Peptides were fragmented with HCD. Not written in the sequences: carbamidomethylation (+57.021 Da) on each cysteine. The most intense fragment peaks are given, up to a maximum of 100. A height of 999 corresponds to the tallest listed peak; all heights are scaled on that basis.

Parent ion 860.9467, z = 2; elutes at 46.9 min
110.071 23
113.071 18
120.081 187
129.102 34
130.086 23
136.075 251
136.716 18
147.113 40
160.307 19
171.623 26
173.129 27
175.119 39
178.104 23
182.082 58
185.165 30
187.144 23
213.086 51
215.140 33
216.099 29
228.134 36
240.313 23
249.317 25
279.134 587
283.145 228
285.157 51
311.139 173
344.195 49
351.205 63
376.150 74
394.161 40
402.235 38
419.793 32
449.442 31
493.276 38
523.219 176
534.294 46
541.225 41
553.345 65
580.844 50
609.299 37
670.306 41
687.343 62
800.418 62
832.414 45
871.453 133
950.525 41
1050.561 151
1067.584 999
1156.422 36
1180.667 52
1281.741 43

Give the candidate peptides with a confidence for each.
* FYETLPVAINGNGPTK (very high, 99%)

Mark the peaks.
[(1067.584, "y11"), (136.075, "imm Y"), (283.145, "a2"), (120.081, "imm F"), (523.219, "b4-H2O"), (311.139, "b2"), (1050.561, "y11-NH3"), (871.453, "y9"), (376.150, "int(YET-H2O)"), (800.418, "y8"), (687.343, "y7"), (1180.667, "y12"), (285.157, "int(ING)"), (534.294, "y11 2+"), (832.414, "b7-H2O"), (670.306, "y7-NH3"), (541.225, "b4"), (147.113, "y1"), (394.161, "int(YET)"), (402.235, "y4"), (228.134, "int(IN)"), (129.102, "y1-H2O"), (215.140, "int(TL)"), (187.144, "int(TL-CO)"), (130.086, "y1-NH3")]

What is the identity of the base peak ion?
The ion y11 accounts for m/z 1067.584: the last 11 residues (PVAINGNGPTK), charge 1+.

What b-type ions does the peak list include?
b2 and b4.